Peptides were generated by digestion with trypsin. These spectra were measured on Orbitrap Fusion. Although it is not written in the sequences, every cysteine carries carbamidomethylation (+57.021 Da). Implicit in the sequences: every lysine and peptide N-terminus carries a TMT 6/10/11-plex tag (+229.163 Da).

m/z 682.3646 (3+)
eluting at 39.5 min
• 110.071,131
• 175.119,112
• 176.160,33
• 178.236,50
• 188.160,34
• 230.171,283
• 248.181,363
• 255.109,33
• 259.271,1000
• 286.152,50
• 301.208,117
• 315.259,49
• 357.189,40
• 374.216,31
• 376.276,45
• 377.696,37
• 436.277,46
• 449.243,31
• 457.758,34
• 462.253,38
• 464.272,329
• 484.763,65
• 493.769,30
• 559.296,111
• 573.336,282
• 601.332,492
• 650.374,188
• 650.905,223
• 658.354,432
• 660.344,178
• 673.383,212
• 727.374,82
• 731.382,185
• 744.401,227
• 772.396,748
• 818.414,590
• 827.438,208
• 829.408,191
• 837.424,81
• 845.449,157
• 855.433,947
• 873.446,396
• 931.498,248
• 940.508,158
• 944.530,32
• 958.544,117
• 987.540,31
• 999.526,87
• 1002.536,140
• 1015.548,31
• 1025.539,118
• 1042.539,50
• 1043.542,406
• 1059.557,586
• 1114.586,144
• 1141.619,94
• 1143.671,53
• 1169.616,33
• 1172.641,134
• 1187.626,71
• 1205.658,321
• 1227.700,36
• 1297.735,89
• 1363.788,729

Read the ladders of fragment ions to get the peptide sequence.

Precursor neutral mass is 2044.072 Da (m/z 682.3646, charge state 3+).

y ladder from the C-terminus, baseline water + proton = 19.018:
y1 175.119: +156.101 = R
y3 374.216: +199.097 = a gap that fits A + Q (order open)
y5 559.296: +185.080 = a gap that fits A + N, or G + Q (order open)
y6 660.344: +101.048 = T
y7 731.382: +71.038 = A
y8 818.414: +87.032 = S
y9 931.498: +113.084 = L/I
y10 1002.536: +71.038 = A
y11 1059.557: +57.021 = G
y12 1172.641: +113.084 = L/I
Final y -> MH+: 872.44 = unidentified residues

b ladder (N-terminus first), start = proton (1.007):
b1 301.208: +300.201 = A with the terminal +229.16
b2 464.272: +163.064 = Y
b3 601.332: +137.060 = H
b4 658.354: +57.022 = G
b5 772.396: +114.042 = N
b6 873.446: +101.050 = T
b8 1043.542: +170.096 = a gap that fits A + V, or G + L/I (order open)
b9 1114.586: +71.044 = A

Reading, N- to C-terminus: AYHGNTLGALSAT(185.080 Da)(199.097 Da)R (unresolved stretches are given as masses). Read L as L or I.

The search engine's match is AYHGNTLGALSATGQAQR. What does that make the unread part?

The gap of 185.080 is GQ, calculated 185.080.
The gap of 199.097 is AQ, calculated 199.096.
Its calculated mass is 2044.065 Da, and the precursor gives 2044.072.

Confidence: confident
Assignments: 175.12 is y1+; 374.22 is y3+; 559.30 is y5+; 660.34 is y6+; 731.38 is y7+; 818.41 is y8+; 931.50 is y9+; 1002.54 is y10+; 1059.56 is y11+; 1172.64 is y12+; 301.21 is b1+; 464.27 is b2+; 601.33 is b3+; 658.35 is b4+; 772.40 is b5+; 873.45 is b6+; 493.77 is b7++; 1043.54 is b8+; 1114.59 is b9+; 286.15 is y2-NH3+; 357.19 is y3-NH3+; 1042.54 is y11-NH3+; 377.70 is b5-H2O++; 855.43 is b6-H2O+; 484.76 is b7-H2O++; 1025.54 is b8-H2O+; 827.44 is b15-H2O++; 436.28 is a2+; 573.34 is a3+; 744.40 is a5+; 845.45 is a6+; 1015.55 is a8+; 110.07 is imm H; 230.17 is whole tag